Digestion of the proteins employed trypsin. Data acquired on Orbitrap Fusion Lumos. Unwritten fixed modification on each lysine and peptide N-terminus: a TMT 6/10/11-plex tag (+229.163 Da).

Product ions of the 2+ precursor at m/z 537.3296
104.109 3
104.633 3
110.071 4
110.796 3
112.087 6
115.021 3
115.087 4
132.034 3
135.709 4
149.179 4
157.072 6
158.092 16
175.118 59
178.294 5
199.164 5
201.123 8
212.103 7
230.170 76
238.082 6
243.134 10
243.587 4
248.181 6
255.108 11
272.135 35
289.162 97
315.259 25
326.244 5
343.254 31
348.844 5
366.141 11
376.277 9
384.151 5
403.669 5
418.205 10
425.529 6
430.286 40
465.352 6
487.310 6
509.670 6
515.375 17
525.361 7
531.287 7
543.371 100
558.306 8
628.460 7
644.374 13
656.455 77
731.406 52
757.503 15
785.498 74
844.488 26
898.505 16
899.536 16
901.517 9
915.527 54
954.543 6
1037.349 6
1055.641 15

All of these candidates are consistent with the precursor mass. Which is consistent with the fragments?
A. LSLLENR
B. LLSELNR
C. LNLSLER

The answer is A, LSLLENR.

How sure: 0.99
Annotation:
112.087 immonium R-NH3
158.092 y1-NH3
175.118 y1
201.123 int SL
230.170 intact tag
243.134 int LE
272.135 y2-NH3
289.162 y2
315.259 a1
343.254 b1
418.205 y3
430.286 b2
515.375 a3
525.361 b3-H2O
531.287 y4
543.371 b3
628.460 a4
644.374 y5
656.455 b4
731.406 y6
757.503 a5
785.498 b5
899.536 b6